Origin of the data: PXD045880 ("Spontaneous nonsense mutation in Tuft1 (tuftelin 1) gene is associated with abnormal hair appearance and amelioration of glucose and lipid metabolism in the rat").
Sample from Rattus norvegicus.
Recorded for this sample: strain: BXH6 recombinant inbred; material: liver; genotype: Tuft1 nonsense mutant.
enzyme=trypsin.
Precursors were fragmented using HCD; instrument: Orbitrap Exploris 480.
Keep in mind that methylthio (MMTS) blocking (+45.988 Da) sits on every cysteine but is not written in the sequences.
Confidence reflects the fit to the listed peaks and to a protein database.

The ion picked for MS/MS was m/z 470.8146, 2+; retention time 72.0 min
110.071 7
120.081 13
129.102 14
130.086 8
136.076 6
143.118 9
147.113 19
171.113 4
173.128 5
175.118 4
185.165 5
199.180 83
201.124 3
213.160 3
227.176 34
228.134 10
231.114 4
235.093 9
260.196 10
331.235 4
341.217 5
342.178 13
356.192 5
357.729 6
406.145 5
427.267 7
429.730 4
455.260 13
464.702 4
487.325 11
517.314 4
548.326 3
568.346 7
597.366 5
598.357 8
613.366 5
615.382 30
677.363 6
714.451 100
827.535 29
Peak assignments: 147.11 y_1 +K, 260.20 y_2 +L, 487.33 y_4 +NI, 615.38 y_5 +Q, 714.45 y_6 +V, 357.73 y_6(2+), 827.54 y_7 +L, 227.18 b_2 +LL, 568.35 b_5 +VQN, 129.10 y_1-H2O, 130.09 y_1-NH3, 598.36 y_5-NH3, 199.18 a_2, 185.17 internal-LV-CO, 213.16 internal-LV, 228.13 internal-VQ, 341.22 internal-LVQ, 342.18 internal-VQN, 356.19 internal-QNI, 455.26 internal-LVQN
Rank 1: LLVQNILK [confident]
Precursor mass error: +3.1 ppm; Intensity explained: 79%; Bonds covered: 7 of 7; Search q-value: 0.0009; Residues whose order the peaks leave open: none